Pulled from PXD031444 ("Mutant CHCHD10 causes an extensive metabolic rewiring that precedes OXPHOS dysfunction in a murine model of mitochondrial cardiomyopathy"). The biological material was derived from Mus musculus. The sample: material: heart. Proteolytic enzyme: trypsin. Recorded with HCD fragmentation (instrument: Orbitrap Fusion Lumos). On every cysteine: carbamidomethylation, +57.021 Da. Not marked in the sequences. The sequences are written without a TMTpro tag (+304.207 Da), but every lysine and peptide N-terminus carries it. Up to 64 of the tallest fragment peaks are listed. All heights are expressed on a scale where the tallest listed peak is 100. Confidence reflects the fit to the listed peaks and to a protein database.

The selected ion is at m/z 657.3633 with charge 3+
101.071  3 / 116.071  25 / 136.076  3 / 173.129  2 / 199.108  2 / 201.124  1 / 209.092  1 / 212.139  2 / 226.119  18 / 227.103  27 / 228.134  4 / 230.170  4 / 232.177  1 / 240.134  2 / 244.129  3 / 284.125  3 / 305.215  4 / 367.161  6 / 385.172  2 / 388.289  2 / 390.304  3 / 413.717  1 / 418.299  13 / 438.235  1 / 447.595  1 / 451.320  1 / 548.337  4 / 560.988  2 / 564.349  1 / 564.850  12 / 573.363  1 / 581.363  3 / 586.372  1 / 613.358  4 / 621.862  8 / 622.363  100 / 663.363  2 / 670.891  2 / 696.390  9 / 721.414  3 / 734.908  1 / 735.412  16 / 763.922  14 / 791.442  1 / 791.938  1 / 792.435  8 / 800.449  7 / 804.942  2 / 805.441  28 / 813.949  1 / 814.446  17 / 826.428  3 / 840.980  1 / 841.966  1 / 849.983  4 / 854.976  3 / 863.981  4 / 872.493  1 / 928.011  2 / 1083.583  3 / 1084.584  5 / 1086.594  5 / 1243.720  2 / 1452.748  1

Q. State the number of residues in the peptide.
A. Residue count: 12.

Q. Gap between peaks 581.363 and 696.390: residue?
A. The residue matching the gap of 115.027 is aspartate (D), residue mass 115.027.

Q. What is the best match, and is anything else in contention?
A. IYDKDPEGTVQP
P(correct): 99%
Runners-up: none found

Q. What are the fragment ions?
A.
116.07: y1
244.13: y2
418.30: b1
581.36: b2
696.39: b3
564.85: b4++
1243.72: b5
622.36: b5++
670.89: b6++
735.41: b7++
763.92: b8++
814.45: b9++
863.98: b10++
928.01: b11++
226.12: y2-H2O
227.10: y2-NH3
613.36: b5-H2O++
805.44: b9-H2O++
854.98: b10-H2O++
390.30: a1
173.13: int(TV-CO)
201.12: int(TV)
228.13: int(VQ)
284.13: int(PEG)
385.17: int(PEGT)
548.34: int(DK)
663.36: int(DKD)
826.43: int(YDKD)
101.07: Imm-Q
136.08: Imm-Y
305.22: tag ion

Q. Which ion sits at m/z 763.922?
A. Identity of m/z 763.922: b8++ - the first 8 residues (IYDKDPEG), charge 2+.

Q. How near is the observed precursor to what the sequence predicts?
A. The expected m/z is 657.3624, making the error +1.4 ppm.